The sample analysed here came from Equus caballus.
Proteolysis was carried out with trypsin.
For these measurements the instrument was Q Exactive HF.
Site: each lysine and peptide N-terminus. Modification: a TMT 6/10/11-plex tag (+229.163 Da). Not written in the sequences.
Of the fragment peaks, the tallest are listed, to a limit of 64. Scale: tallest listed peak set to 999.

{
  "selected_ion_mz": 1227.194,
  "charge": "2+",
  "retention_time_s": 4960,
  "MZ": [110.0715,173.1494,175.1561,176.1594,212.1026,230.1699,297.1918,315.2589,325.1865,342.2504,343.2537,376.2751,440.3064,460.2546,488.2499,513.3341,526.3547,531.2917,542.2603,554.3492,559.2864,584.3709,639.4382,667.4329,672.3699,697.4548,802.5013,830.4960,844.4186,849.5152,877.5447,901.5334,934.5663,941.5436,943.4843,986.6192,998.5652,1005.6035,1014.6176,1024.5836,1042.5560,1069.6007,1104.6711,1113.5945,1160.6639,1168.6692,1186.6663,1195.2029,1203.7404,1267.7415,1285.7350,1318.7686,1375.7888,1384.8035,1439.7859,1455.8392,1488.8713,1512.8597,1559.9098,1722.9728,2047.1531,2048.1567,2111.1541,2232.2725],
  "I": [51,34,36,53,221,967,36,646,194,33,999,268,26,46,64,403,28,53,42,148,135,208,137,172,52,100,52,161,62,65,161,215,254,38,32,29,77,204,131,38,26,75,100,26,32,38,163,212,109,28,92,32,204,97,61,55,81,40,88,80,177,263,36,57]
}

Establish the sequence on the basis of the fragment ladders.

For the precursor at m/z 1227.194 in charge state 2+, the neutral mass is 2452.373 Da.

y-ion series, C-terminus onward, starting at 19.018 (water plus a proton):
y1 376.2751: +357.2573 = K(+229.16)
y2 513.3341: +137.0590 = H
y3 584.3709: +71.0368 = A
y4 697.4548: +113.0839 = L/I
y6 941.5436: +244.0888 = a gap, perhaps D + E, or M(+15.99) + P
y7 998.5652: +57.0216 = G
y8 1069.6007: +71.0355 = A
y9 1168.6692: +99.0685 = V
y10 1267.7415: +99.0723 = V
y12 1439.7859: +172.0444 = a gap, perhaps D + G
y ion 2111.1541: +671.3682 = a gap (residues unknown)
From the final y ion to the full peptide (MH+): 342.23 = L/I with the terminal +229.16

For the b series, read from the N-terminus and start from a proton (1.007):
b1 343.2537: +342.2464 = L/I with the terminal +229.16
b2 440.3064: +97.0527 = P
b3 554.3492: +114.0428 = N
b4 667.4329: +113.0837 = L/I
b5 830.4960: +163.0631 = Y
b6 901.5334: +71.0374 = A
b7 1014.6176: +113.0842 = L/I
b9 1186.6663: +172.0487 = a gap, perhaps D + G
b10 1285.7350: +99.0687 = V
b11 1384.8035: +99.0685 = V
b12 1455.8392: +71.0357 = A
b13 1512.8597: +57.0205 = G

Combined: LPNLYAL<172.0487>VVAG<244.0888>LAHK. These steps give only the mass of each gap. I and L are not distinguished.

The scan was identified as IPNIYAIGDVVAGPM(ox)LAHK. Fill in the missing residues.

Gap 172.0487 -> GD (172.048)
Gap 244.0888 -> PM(ox) (244.088)
Calculated mass 2452.392 Da; observed 2452.373 Da.

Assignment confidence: near certain, 99%
Ion assignments: 343.2537 -> b1, 230.1699 -> cleaved tag, 315.2589 -> a1, 513.3341 -> y2, 376.2751 -> y1, 2048.1567 -> y18-CH4SO 13C, 934.5663 -> y7-CH4SO, 212.1026 -> int(PN), 901.5334 -> b6, 1195.2029 -> parent-CH4SO^2, 584.3709 -> y3, 1005.6035 -> y8-CH4SO, 1375.7888 -> y12-CH4SO, 325.1865 -> int(PNI), 2047.1531 -> y18-CH4SO, 667.4329 -> b4, 1186.6663 -> b9, 877.5447 -> y6-CH4SO, 830.4960 -> b5, 554.3492 -> b3, 639.4382 -> a4, 559.2864 -> int(PNIYA), 1014.6176 -> b7, 1203.7404 -> y10-CH4SO, 1104.6711 -> y9-CH4SO, 697.4548 -> y4, 1384.8035 -> b11, 1285.7350 -> b10, 1559.9098 -> y14-CH4SO, 1488.8713 -> y13-CH4SO, 1722.9728 -> y15-CH4SO, 998.5652 -> y7, 1069.6007 -> y8, 488.2499 -> int(PNIY), 1439.7859 -> y12, 1455.8392 -> b12, 672.3699 -> int(PNIYAI), 802.5013 -> a5, 110.0715 -> Imm-H, 1512.8597 -> b13, 941.5436 -> y6, 1168.6692 -> y9, 2111.1541 -> y18, 1318.7686 -> y11-CH4SO, 986.6192 -> a7, 1267.7415 -> y10, 526.3547 -> a3, 440.3064 -> b2